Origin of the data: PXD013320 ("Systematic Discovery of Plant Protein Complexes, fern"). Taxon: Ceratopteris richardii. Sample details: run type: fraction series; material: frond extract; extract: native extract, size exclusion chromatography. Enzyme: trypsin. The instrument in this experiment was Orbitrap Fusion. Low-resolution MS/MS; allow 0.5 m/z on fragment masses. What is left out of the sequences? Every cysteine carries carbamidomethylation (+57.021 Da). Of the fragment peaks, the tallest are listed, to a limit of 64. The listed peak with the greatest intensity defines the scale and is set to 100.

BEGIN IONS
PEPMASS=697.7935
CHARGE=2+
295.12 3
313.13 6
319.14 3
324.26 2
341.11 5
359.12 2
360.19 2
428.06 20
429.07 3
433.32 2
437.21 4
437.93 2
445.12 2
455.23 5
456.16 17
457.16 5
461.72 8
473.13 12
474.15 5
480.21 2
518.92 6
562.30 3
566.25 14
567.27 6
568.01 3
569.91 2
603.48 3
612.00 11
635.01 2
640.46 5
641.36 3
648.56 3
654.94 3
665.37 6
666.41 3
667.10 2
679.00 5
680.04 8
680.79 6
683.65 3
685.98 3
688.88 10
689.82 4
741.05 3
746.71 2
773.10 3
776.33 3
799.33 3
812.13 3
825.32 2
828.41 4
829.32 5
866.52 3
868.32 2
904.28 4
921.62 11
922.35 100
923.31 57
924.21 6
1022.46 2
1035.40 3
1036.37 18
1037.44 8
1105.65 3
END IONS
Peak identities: 922.35: y7, 923.31: y7 isotope, 1036.37: y8, 456.16: b4-NH3, 566.25: y4, 473.13: b4, 612.00: y9++, 688.88: parent-H2O++, 1037.44: y8 isotope, 567.27: y4 isotope, 665.37: y5, 341.11: b3-H2O, 829.32: b7, 457.16: b4-NH3 isotope, 455.23: b4-H2O, 437.21: y3, 904.28: y7-H2O, 666.41: y5 isotope, 359.12: b3, 445.12: a4, 825.32: y6
Candidates, best first:
- N[Deamidated]GWNPCVEFDR	fairly confident
Modifications: deamidation on N1
Calculated monoisotopic mass: 1393.5721 Da
Backbone bonds with an ion: 7 of 10
Neutral mass: 1393.572 Da
Stretches of unproven order: N1-G2, F9-R11